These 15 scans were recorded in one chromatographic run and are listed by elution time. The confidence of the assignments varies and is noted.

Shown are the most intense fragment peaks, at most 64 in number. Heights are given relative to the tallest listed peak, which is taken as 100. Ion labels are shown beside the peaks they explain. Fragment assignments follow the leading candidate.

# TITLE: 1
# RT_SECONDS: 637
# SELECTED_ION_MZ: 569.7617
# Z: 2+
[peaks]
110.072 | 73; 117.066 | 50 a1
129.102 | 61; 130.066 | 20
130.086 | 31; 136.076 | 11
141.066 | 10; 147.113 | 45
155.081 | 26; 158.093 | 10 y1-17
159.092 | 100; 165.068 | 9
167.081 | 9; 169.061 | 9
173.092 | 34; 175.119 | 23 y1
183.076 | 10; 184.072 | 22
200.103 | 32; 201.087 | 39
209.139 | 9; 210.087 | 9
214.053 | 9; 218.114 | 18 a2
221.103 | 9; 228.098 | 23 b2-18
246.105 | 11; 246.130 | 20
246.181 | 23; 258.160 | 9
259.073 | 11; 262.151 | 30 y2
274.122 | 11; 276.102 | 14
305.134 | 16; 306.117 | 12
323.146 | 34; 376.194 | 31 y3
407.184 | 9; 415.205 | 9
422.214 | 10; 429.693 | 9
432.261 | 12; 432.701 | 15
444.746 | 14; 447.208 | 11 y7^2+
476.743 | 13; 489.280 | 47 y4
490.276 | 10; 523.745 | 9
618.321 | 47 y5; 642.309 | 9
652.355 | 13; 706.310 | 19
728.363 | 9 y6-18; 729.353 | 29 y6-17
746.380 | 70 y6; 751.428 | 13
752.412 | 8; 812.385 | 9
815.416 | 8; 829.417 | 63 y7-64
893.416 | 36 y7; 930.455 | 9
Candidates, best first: {"(cam)-STM(ox)QELNSR": 0.65}
Precursor neutral mass: 1137.509 Da

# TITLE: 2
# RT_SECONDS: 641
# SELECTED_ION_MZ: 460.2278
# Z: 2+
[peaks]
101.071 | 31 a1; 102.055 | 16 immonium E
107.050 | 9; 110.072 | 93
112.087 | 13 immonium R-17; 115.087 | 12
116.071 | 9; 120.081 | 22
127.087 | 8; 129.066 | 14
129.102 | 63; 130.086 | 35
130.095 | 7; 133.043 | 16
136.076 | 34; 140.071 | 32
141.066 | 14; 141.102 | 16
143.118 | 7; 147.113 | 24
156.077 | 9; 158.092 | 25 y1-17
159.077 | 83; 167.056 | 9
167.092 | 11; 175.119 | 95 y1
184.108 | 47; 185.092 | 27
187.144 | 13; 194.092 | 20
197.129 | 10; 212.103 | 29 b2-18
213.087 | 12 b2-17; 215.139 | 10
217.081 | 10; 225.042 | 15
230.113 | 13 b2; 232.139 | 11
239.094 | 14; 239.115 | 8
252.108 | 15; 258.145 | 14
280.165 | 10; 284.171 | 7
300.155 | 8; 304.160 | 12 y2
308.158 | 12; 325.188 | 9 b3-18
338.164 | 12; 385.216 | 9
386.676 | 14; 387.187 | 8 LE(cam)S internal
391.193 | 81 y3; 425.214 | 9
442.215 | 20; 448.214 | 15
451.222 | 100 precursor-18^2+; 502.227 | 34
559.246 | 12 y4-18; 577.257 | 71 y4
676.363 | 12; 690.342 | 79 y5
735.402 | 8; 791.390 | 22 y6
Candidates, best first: {"QTLE(cam)SER": 0.70}
Precursor neutral mass: 918.441 Da

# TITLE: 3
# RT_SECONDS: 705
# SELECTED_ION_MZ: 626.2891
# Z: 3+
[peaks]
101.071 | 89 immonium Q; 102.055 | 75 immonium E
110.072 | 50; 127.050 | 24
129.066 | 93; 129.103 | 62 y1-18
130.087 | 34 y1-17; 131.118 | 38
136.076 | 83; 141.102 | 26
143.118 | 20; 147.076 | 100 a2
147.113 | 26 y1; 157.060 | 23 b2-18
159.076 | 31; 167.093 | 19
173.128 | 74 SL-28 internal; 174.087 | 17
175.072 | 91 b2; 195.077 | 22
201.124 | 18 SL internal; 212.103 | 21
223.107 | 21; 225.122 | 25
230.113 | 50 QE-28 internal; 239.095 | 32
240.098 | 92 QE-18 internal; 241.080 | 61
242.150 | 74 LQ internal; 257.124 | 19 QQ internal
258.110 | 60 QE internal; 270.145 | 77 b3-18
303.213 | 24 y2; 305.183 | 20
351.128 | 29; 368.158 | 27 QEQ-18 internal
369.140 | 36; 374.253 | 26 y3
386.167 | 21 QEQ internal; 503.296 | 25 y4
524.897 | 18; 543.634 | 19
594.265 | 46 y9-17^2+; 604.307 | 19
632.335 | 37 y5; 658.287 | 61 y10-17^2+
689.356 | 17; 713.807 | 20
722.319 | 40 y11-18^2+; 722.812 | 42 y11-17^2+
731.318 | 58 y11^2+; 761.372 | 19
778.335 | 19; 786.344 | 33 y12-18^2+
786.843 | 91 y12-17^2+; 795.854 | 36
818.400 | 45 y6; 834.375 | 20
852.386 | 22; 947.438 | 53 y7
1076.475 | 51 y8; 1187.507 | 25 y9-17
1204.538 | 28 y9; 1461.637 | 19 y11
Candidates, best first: {"SSLQEQQEEE(cam)EEARK": 0.30, "SSLQEQQEEEE(cam)EARK": 0.30, "SSLQEQQEE(cam)EEEARK": 0.15}
The fragments leave the site open.
Precursor neutral mass: 1875.845 Da

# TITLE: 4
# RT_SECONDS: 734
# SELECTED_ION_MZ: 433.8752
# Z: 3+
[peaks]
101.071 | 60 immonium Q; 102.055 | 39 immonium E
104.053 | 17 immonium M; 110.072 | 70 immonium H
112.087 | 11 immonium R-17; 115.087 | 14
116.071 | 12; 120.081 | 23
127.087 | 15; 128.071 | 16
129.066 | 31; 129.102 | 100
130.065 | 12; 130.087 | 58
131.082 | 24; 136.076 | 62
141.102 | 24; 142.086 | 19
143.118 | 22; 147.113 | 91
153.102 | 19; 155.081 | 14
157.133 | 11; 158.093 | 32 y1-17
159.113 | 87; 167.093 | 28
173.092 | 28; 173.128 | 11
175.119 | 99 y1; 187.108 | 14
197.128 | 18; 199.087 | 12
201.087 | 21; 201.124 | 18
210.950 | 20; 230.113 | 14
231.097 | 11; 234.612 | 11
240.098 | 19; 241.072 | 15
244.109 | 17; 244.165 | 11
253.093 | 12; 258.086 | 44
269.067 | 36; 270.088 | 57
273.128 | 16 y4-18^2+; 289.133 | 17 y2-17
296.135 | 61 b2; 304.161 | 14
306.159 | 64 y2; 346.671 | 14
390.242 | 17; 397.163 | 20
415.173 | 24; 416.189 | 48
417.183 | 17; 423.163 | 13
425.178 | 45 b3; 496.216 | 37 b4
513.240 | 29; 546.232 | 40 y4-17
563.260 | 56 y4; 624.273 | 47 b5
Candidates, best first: {"TH(cam)EAQIQEMR": 0.40, "(cam)-THEAQIQEMR": 0.30}
The fragments leave the site open.
Precursor neutral mass: 1298.604 Da

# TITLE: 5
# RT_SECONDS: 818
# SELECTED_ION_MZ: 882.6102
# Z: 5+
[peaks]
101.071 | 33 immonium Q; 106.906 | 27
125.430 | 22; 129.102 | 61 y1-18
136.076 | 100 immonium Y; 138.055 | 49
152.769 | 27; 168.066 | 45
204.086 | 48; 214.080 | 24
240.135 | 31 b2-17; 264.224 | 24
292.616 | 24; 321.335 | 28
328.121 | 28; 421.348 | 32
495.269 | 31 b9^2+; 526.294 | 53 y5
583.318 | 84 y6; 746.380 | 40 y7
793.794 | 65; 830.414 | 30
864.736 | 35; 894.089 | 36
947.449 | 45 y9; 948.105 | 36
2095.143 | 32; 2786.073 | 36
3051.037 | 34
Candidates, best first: {"KQPHGGQQKPSYGSGYQSHPGQQQSYNQSQYSNYGPPQGK selected as M+1": 0.60}
Precursor neutral mass: 4408.015 Da (M+1 peak)

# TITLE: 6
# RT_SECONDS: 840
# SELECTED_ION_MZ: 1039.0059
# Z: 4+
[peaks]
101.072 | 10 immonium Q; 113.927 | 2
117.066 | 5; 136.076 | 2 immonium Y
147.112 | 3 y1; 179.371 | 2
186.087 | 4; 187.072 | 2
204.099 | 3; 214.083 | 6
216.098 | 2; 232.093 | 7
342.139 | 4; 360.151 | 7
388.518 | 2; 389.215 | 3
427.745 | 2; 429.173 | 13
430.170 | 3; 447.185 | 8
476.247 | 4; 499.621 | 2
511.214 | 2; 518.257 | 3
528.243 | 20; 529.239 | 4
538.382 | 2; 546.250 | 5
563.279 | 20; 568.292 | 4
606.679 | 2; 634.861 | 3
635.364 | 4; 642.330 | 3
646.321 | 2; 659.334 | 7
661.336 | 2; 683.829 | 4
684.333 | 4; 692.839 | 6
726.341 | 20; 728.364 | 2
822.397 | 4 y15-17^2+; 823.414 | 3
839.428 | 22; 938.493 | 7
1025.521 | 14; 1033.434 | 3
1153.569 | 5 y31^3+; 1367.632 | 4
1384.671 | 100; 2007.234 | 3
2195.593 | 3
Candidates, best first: {"DYLESSTC(cam)SLSSEQHDIAIDLKPLSLDGARHYTSDTK": 0.10, "QN(deam)FEIGNNFARVKM(ox)QVTMSLSSLVGTSQNFNEEFLR": 0.05, "QNFEIGNNFARVKM(ox)QVTMSLSSLVGTSQNFN(deam)EEFLR": 0.05, "QNFEIGNNFARVKM(ox)QVTMSLSSLVGTSQN(deam)FNEEFLR": 0.05}
Precursor neutral mass: 4151.994 Da

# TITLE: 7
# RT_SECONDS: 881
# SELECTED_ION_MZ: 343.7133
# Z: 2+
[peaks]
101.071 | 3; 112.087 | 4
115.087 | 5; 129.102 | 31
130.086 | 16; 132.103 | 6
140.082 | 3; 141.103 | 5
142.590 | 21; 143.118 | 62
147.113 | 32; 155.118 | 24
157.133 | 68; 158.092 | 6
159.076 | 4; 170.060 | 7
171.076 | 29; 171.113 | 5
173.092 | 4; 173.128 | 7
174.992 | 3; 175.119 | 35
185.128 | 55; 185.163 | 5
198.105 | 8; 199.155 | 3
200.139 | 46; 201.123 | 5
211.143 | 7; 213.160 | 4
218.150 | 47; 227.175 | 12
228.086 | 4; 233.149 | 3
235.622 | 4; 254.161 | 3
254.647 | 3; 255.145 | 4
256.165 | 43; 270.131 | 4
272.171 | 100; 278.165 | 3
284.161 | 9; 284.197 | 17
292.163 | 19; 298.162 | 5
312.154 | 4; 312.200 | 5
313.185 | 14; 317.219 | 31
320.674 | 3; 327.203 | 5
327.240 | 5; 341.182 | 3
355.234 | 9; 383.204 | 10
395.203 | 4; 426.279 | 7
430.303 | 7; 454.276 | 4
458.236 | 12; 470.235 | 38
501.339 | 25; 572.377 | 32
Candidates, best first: unassigned
Precursor neutral mass: 685.412 Da

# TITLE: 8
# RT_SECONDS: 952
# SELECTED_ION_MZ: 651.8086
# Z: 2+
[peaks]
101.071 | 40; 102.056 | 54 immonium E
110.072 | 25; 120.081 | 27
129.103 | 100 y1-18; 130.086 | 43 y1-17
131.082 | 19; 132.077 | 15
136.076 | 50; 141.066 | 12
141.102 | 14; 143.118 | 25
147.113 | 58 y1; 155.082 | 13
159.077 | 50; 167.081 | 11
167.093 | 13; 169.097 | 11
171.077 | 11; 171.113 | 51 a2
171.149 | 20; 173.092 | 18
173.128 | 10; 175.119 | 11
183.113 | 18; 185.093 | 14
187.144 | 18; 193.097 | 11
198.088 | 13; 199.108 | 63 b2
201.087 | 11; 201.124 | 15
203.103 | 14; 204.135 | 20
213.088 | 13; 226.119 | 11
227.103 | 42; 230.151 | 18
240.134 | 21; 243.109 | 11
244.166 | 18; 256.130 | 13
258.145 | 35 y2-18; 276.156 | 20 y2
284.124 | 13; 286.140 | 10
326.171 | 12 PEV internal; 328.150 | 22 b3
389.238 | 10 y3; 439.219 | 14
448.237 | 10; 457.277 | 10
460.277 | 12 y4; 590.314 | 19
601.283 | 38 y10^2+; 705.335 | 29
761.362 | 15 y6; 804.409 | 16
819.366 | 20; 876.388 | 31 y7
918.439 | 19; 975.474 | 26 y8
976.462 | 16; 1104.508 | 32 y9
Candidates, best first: {"TPEVDDE(cam)ALEK": 0.50, "TPEVDD(cam)EALEK": 0.25}
The fragments leave the site open.
Precursor neutral mass: 1301.603 Da

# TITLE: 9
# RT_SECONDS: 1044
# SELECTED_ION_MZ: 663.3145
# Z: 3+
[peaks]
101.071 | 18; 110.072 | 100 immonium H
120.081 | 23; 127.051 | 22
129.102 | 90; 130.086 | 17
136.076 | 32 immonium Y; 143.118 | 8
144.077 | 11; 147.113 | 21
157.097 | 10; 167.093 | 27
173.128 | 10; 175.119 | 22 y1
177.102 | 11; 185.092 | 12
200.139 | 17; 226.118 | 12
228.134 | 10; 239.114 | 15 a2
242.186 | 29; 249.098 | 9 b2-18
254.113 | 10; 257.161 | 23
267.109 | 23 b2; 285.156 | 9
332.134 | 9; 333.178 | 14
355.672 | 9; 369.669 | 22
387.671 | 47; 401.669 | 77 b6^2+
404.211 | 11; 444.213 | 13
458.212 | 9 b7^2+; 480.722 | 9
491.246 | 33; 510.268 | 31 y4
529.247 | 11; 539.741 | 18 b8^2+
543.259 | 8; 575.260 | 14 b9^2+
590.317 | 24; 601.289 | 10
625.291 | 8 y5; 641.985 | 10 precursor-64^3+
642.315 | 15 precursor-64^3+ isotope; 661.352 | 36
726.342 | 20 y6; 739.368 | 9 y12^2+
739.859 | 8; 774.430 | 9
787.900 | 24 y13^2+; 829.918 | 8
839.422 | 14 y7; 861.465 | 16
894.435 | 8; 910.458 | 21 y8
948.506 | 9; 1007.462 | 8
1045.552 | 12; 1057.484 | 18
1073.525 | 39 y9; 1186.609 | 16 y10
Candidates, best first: {"HEM(ox)PPH(cam)IYAITDTAYR": 0.75}
Precursor neutral mass: 1986.922 Da

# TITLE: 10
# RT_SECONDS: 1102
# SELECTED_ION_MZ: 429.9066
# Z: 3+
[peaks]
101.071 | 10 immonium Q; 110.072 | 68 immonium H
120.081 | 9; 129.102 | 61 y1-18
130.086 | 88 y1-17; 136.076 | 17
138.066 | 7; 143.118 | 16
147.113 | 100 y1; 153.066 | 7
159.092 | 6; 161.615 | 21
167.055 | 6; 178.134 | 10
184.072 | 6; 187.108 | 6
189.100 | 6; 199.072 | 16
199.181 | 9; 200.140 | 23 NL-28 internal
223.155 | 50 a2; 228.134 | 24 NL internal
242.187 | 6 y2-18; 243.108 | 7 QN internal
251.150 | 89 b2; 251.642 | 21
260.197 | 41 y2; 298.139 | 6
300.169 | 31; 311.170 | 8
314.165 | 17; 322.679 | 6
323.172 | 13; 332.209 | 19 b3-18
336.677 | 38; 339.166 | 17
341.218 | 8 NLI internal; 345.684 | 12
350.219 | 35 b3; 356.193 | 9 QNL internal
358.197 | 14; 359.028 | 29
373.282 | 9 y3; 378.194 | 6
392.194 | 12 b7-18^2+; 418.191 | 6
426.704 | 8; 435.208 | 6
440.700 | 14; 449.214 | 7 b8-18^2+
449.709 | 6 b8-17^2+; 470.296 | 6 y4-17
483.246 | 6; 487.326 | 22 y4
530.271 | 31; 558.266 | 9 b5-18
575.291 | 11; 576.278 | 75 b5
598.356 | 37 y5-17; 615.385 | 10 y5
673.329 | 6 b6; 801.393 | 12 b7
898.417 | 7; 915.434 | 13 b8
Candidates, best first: {"HLVD(-h2o)EPQNLIK": 0.65, "HLVDE(-h2o)PQNLIK": 0.25}
The fragments leave the site open.
Protein match: Albumin (ALB, P02769) | Precursor neutral mass: 1286.698 Da

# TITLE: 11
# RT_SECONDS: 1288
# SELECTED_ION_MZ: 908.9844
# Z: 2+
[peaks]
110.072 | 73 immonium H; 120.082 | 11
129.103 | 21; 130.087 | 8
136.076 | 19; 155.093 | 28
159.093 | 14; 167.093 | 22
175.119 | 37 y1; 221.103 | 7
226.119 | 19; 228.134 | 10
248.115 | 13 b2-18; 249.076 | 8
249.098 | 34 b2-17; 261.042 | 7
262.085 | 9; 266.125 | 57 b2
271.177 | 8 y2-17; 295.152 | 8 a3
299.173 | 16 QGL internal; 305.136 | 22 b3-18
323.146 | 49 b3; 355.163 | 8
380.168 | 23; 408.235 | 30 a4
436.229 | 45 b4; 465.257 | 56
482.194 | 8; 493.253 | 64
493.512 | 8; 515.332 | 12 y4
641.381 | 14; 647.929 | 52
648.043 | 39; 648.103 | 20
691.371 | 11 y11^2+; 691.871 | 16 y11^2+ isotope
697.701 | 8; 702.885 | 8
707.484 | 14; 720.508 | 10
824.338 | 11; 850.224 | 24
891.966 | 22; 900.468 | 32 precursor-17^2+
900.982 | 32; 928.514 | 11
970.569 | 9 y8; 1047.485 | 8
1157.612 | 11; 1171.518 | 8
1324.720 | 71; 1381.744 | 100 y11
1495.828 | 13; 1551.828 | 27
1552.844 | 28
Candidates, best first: {"HQGLPQE(cam)VLNENLLR": 0.30, "HQGLPQEVLNE(cam)NLLR": 0.10}
The fragments leave the site open.
Precursor neutral mass: 1815.954 Da

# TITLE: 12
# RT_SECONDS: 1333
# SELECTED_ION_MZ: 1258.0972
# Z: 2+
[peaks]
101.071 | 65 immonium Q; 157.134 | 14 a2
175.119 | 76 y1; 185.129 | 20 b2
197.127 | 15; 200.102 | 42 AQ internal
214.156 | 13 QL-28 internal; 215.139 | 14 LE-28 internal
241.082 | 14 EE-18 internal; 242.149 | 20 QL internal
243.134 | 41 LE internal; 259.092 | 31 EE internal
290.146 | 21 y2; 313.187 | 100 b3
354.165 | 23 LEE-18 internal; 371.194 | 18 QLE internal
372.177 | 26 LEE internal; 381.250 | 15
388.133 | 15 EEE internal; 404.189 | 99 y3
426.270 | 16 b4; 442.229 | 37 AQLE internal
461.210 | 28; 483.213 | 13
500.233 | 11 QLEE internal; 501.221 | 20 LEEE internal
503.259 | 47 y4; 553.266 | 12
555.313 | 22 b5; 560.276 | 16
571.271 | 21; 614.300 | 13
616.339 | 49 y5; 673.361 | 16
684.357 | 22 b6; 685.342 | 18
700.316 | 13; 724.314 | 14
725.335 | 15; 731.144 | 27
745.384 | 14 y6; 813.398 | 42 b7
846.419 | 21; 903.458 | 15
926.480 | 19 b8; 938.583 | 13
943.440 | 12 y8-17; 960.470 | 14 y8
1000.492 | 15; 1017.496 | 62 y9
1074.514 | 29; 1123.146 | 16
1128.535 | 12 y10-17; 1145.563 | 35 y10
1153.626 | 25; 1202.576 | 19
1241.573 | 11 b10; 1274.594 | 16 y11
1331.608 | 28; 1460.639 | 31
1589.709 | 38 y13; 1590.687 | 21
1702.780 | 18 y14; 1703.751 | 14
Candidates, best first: {"IAQLEEELEE(cam)EQGNTELVNDR": 0.65, "IAQLEEELEEE(cam)QGNTELVNDR": 0.05, "IAQLEEELE(cam)EEQGNTELVNDR": 0.05}
The fragments leave the site open.
Precursor neutral mass: 2514.180 Da

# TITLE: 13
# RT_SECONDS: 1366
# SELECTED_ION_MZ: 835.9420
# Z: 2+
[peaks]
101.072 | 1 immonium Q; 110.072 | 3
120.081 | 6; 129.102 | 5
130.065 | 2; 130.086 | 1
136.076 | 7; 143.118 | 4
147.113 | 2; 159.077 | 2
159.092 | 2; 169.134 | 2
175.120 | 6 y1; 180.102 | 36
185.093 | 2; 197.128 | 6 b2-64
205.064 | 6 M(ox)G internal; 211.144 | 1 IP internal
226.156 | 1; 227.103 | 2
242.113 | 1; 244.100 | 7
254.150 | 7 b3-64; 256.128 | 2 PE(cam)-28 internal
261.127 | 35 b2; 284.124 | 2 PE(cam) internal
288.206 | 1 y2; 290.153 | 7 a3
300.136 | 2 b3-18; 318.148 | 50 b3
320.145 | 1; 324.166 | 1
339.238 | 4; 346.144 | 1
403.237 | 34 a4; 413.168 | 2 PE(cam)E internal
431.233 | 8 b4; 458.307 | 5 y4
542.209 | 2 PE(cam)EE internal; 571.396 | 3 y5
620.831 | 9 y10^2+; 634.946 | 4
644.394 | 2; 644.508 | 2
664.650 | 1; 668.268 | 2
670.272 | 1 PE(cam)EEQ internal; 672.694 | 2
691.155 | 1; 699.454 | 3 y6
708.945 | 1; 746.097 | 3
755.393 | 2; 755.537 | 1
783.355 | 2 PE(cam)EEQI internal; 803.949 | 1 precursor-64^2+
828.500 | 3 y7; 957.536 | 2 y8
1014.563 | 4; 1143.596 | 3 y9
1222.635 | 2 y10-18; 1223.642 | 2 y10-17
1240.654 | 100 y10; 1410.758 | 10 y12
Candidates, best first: {"IM(ox)GIPE(cam)EEQIGLLR": 0.45, "IM(ox)GIPEE(cam)EQIGLLR": 0.30}
The fragments leave the site open.
Precursor neutral mass: 1669.869 Da

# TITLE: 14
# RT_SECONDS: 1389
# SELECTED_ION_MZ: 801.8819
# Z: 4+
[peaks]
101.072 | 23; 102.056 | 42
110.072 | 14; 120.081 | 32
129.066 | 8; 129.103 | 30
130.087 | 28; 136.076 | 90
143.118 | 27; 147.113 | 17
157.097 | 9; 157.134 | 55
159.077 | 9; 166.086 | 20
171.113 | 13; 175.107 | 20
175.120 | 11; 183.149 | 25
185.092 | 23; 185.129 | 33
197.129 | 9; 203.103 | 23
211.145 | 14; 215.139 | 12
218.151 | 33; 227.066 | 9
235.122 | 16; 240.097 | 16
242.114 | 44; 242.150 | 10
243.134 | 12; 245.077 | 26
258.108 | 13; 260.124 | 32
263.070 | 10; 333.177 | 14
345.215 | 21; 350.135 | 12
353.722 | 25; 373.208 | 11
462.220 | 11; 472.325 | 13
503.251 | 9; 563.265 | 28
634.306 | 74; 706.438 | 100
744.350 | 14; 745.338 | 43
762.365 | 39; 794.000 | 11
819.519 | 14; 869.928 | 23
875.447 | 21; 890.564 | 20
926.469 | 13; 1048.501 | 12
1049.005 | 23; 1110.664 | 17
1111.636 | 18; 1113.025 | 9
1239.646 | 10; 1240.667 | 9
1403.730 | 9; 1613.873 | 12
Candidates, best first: no reliable match
Precursor neutral mass: 3203.498 Da

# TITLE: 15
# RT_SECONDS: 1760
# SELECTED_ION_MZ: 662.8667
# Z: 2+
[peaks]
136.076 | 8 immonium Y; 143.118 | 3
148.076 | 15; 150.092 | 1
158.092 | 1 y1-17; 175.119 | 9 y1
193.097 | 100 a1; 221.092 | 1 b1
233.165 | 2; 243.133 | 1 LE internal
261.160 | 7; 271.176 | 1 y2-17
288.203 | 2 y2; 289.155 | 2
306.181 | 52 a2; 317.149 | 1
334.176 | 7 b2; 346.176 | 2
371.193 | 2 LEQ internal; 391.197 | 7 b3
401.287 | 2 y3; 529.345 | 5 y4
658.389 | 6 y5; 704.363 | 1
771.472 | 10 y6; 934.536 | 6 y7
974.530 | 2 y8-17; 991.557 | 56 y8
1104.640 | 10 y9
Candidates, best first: {"(cam)-YLGYLEQLLR": 0.80}
Precursor neutral mass: 1323.719 Da

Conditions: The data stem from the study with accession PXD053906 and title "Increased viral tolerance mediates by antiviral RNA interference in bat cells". Taxonomy: Pteropus alecto. Conditions of this sample: strain: PaKi (bat kidney cell line); material: cell lysate immunoprecipitate; treatment: Sindbis virus (SINV-GFP) infection; dose: MOI 0.5; time: 24 h post infection; extract: J2 anti-dsRNA antibody pull-down. The digestion used trypsin. Note that the data were acquired on Q Exactive HF with HCD fragmentation.